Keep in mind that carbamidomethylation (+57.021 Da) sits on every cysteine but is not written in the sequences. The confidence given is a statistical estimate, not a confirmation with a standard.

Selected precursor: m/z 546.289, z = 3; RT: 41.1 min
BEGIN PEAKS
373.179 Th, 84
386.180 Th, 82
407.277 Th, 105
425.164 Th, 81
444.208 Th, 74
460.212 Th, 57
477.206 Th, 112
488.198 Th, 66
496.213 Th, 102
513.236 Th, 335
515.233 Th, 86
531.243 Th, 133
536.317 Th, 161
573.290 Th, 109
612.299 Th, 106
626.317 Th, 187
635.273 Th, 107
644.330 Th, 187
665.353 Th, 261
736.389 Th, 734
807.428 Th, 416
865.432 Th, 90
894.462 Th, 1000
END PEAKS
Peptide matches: {"ISIGSDAVSAAEEFIK": "high, 90%"}
Modifications: none | Formula: C72H117N17O26 | Theoretical neutral mass: 1635.8356 Da | Intensity explained: 62% | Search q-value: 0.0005 | Observed mass: 1635.845 Da | Order not shown by the fragments: I1-D6, E12-K16
Assigned peaks: b6 = 573.290 | b7-H2O = 626.317 | b7 = 644.330 | y5 = 665.353 | y6 = 736.389 | y7 = 807.428 | y8 = 894.462

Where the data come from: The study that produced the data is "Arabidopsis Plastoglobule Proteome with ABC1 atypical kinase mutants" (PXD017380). Taxon: Arabidopsis thaliana. The study asks how loss of ABC1 atypical kinases changes the protein composition of chloroplast plastoglobules and thylakoids in Arabidopsis. Wild type and null mutants abc1k1, abc1k3 and abc1k6 were grown on soil, and plastoglobule and thylakoid proteins were separated on two gels (biological replicates). Each lane was cut into gel slices and analysed by label-free LC-MS/MS. Sample conditions: strain: Col-0; time: 2.5 weeks growth; medium: soil, 16 hour photoperiod. Proteolytic enzyme: trypsin. Acquisition instrument: Q Exactive.